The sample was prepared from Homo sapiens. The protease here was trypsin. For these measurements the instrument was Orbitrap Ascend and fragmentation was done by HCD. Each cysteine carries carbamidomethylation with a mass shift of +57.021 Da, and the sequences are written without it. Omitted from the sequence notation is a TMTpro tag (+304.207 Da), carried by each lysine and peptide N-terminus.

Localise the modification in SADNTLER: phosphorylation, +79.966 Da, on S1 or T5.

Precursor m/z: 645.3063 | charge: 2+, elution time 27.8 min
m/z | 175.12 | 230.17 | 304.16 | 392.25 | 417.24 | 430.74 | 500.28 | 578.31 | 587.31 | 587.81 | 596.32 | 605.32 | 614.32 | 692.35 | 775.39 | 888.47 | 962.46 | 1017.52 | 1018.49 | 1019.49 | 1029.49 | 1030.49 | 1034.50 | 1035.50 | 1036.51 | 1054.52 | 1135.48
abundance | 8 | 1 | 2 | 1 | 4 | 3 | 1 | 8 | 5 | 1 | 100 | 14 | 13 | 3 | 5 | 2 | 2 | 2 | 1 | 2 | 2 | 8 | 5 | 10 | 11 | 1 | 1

The modified residue is T5: SADNT[+79.9663]LER. The ions b1 at 392.25, b3 at 578.31 and b4 at 692.35 fit T5 and not S1.

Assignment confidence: 0.99
Annotated peaks: 596.32: prec-H3PO4^2+; 614.32: y5-H3PO4; 175.12: y1; 578.31: b3; 775.39: b5-H3PO4; 417.24: y3; 692.35: b4; 1017.52: b7-H3PO4; 888.47: b6-H3PO4; 304.16: y2; 500.28: y4-H3PO4; 392.25: b1